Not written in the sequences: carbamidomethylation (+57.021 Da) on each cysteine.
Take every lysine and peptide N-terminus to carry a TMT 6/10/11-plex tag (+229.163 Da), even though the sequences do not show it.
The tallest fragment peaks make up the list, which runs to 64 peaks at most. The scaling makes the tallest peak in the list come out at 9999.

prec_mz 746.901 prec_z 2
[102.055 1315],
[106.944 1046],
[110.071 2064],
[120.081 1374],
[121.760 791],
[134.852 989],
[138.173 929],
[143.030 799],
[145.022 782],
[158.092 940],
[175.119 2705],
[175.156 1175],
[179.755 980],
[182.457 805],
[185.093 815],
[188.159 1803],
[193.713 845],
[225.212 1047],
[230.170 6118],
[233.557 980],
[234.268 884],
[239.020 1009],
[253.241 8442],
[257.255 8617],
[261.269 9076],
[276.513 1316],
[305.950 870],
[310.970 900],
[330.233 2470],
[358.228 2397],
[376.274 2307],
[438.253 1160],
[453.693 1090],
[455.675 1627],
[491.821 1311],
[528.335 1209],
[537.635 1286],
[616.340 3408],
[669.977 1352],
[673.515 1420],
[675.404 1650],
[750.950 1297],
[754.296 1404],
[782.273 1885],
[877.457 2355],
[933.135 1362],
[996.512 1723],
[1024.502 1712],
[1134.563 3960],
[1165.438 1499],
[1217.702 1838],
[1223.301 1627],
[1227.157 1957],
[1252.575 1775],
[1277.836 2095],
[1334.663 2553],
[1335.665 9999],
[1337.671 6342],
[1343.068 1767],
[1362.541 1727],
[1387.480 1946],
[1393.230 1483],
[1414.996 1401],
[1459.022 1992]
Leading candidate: QLGFSDEQIAR - 0.99
Molecular formula: C62[13C]4H106N17[15N]O21 | Monoisotopic mass: 1491.7884 Da | Organism: Mytilus galloprovincialis
Assignments:
m/z 175.119: y1 +R
m/z 616.340: y5
m/z 358.228: b1 +Q
m/z 528.335: b3 +LG
m/z 675.404: b4 +F
m/z 877.457: b6 +SD
m/z 1134.563: b8 +EQ
m/z 158.092: y1-NH3
m/z 330.233: a1
m/z 102.055: immonium E
m/z 120.081: immonium F
m/z 230.170: intact tag

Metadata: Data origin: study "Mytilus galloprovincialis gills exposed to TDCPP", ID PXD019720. Material from Mytilus galloprovincialis was analysed. Sample details: run type: fraction series; material: gills; mixed conditions: control, solvent control (acetone) and TDCPP 10 µg/L at 7 and 28 days; extract: high pH reversed-phase peptide fraction; fraction: fraction 3. Proteins were digested with trypsin. Measurements were performed with LTQ Orbitrap Elite as the instrument.